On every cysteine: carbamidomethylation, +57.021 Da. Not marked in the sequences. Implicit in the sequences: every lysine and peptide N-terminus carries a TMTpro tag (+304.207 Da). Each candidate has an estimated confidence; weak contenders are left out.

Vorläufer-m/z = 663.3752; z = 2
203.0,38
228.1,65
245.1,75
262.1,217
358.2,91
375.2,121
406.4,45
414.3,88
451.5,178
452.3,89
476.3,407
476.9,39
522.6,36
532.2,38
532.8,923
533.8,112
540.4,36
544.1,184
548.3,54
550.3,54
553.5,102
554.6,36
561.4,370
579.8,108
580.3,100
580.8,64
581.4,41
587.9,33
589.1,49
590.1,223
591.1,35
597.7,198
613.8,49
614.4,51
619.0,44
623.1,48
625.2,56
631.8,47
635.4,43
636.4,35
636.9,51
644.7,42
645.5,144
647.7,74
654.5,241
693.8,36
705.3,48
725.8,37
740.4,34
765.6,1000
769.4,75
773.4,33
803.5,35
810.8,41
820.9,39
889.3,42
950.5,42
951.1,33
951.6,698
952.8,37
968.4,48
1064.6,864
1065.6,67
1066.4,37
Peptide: TFLVWINE, 99%
Modified residues: only the fixed ones | Monoisotopic mass: 1324.7352 Da | Precursor mass error: +0.5 ppm | Matched intensity: 50% | Species: Mus musculus | Neutral mass: 1324.736 Da | Peptide ends: one end was not made by the enzyme
Explained peaks: y2 (262.1) | y3 (375.2) | y4 (561.4) | y6 (773.4) | b1 (406.4) | b2 (553.5) | b4 (765.6) | b5 (951.6) | b6 (1064.6) | y2-17 (245.1) | y3-17 (358.2) | y4-17 (544.1) | p-18(2+) (654.5) | b2 iso1 (554.6) | b5 iso1 (952.8) | b6 iso1 (1065.6)

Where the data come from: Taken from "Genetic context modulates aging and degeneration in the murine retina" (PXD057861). The origin of the sample is Mus musculus. Conditions of this sample: material: retina; mixed conditions: nine mouse strains at 4, 12 and 18 months, both sexes, plus pooled carrier channel. Protease for the digest: trypsin. Recorded with CID fragmentation (instrument: Orbitrap Eclipse). Fragments were measured at unit resolution, so match them within 0.5 m/z.